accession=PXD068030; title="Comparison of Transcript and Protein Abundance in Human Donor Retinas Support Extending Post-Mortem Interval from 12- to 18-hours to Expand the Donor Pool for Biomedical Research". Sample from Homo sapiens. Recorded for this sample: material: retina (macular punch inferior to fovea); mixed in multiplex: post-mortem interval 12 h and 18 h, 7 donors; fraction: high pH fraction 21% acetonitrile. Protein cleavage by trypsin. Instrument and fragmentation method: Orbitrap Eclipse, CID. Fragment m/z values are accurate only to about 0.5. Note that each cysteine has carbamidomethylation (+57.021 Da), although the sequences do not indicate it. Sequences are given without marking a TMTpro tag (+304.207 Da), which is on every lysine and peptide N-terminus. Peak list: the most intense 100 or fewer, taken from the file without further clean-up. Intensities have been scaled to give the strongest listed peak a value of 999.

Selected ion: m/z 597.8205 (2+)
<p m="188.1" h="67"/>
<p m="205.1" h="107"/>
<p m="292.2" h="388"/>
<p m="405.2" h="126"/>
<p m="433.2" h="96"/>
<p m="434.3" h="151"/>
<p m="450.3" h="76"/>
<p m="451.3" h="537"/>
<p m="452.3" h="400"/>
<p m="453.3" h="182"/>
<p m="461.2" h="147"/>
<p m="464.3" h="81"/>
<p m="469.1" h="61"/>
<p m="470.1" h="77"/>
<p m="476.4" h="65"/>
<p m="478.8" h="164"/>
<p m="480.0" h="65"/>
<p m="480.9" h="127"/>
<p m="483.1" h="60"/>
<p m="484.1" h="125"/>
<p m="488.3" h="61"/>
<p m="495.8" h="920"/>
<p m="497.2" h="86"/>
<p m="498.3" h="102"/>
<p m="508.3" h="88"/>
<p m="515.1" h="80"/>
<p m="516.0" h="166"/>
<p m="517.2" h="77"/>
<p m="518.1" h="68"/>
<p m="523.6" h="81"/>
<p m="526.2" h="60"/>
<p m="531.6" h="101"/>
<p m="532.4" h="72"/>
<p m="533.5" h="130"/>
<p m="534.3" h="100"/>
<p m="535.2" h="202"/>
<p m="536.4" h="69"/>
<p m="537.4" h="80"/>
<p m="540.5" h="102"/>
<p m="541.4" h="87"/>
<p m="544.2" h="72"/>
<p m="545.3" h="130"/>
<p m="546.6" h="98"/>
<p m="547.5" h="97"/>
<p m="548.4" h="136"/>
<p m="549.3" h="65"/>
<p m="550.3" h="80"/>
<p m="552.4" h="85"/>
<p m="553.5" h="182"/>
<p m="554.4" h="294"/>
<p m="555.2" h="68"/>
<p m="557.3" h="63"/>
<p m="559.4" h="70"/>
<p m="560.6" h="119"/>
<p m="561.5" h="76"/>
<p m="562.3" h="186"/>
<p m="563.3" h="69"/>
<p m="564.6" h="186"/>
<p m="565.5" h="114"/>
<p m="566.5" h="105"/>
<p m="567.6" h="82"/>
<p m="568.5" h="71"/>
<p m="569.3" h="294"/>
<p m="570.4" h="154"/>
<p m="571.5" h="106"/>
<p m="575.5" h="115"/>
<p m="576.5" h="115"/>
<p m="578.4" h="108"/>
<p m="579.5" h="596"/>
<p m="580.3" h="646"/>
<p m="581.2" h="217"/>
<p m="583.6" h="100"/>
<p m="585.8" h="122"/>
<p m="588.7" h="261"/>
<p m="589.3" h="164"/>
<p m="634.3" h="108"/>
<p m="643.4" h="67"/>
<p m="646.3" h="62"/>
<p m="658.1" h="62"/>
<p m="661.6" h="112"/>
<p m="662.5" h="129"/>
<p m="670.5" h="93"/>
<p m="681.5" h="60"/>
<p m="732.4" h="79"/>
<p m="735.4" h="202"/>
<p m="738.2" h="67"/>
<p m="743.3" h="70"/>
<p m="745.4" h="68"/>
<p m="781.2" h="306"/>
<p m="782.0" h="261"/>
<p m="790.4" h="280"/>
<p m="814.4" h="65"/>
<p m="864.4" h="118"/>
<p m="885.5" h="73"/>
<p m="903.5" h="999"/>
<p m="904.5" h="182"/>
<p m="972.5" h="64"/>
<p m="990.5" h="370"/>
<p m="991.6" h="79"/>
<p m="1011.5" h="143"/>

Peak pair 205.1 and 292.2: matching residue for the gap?
Gap: 87.1 | Match: serine (S) | Residue mass: 87.0

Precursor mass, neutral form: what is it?
Taking the proton mass 1.00728 off the m/z and then multiplying by 2 gives 1193.626 Da.

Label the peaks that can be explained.
y1 205.1
y2 292.2
y3 405.2
y5 646.3
b1 434.3
b3 662.5
b4 790.4
b5 903.5
b6 990.5
y6-H2O 743.3
b5-H2O 885.5
b6-H2O 972.5
a3 634.3
b5 M+1 904.5
b6 M+1 991.6

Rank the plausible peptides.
{"EDLQISW": 0.99}

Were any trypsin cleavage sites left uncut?
No site was missed.

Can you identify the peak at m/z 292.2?
Ion: y2. m/z: 292.2. Corresponds to the last 2 residues (SW), charge 1+.